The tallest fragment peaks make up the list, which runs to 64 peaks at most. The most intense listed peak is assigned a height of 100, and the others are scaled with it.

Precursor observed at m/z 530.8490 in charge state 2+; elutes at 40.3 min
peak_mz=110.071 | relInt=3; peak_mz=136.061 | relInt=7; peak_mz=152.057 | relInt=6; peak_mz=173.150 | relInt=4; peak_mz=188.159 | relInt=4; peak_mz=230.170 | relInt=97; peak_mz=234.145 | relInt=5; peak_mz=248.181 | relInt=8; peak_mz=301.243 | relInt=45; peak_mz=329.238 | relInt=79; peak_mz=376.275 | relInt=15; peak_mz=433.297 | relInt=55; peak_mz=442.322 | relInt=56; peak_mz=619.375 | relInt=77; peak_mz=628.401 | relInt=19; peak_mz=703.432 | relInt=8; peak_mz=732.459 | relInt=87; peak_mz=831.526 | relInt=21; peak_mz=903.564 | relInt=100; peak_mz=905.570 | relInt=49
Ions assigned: -
Ranking: no reliable match

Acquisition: Species of origin: Homo sapiens. Conditions of this sample: strain: NCI-H1155; material: cells; health: lung cancer cell line; dose: 1 µM; time: 3 h; extract: IMAC phosphopeptide enrichment; tmt channels: DMSO vehicle, foretinib, cabozantinib (duplicates each). The proteins were cleaved with trypsin. The instrument was Q Exactive.